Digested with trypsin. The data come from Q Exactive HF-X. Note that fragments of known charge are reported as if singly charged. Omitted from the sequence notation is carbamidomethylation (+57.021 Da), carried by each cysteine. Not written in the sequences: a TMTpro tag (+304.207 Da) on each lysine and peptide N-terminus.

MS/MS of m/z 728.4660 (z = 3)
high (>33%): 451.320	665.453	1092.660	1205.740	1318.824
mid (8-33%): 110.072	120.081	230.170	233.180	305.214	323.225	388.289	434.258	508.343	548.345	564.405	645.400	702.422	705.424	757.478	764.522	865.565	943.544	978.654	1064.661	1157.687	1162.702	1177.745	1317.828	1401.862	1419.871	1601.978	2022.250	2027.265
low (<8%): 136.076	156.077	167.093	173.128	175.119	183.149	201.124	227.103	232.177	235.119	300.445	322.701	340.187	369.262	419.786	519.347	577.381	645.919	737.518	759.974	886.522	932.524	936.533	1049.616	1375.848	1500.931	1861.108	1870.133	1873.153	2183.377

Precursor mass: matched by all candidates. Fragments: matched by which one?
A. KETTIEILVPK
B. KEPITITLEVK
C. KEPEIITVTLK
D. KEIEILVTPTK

Option: C; peptide: KEPEIITVTLK.

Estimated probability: 99%
Fragment annotation:
  451.32 y1
  564.41 y2
  665.45 y3
  764.52 y4
  865.57 y5
  978.65 y6
  1317.83 y9
  737.52 b1
  369.26 b1(2+)
  1092.66 b4
  1205.74 b5
  1318.82 b6
  1419.87 b7
  759.97 b8(2+)
  1401.86 b7-18
  1500.93 b8-18
  1601.98 b9-18
  1064.66 a4
  1177.75 a5
  2183.38 precursor
  173.13 internal TV-28
  201.12 internal TV
  227.10 internal EP
  340.19 internal PEI
  305.21 cleaved tag